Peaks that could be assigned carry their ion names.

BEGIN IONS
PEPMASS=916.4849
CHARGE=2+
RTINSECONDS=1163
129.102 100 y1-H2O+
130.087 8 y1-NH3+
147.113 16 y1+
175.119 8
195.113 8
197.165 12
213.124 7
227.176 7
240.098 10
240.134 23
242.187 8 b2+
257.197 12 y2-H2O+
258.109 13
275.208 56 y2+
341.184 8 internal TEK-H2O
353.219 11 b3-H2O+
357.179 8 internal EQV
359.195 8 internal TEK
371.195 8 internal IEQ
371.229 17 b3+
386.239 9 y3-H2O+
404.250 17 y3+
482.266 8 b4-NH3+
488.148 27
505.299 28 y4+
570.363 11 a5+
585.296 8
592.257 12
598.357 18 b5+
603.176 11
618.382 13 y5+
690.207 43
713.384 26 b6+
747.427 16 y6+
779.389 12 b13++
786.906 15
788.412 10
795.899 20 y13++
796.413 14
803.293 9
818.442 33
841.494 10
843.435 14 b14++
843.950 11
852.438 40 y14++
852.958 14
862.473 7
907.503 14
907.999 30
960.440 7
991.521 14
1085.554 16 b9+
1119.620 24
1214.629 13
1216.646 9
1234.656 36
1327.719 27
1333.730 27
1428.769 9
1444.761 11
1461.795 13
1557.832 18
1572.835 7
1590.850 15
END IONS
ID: KIEQVDKEDEITEKK [99%]
Formula: C78H134N20O30
Monoisotopic mass: 1830.9575 Da
Error: -1.2 ppm
Protein's organism: Homo sapiens
Order not fixed by the main ion series: Q4-V5, K7-D9

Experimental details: The sample originates from Homo sapiens. Sample conditions: clinical group: histologically normal; time: fetal; material: gut; extract: basic reversed-phase peptide fractionation; method: basic reversed-phase fractionation, LTQ Orbitrap Elite; fraction: 05. Digestion: trypsin. MS/MS fragmentation: HCD.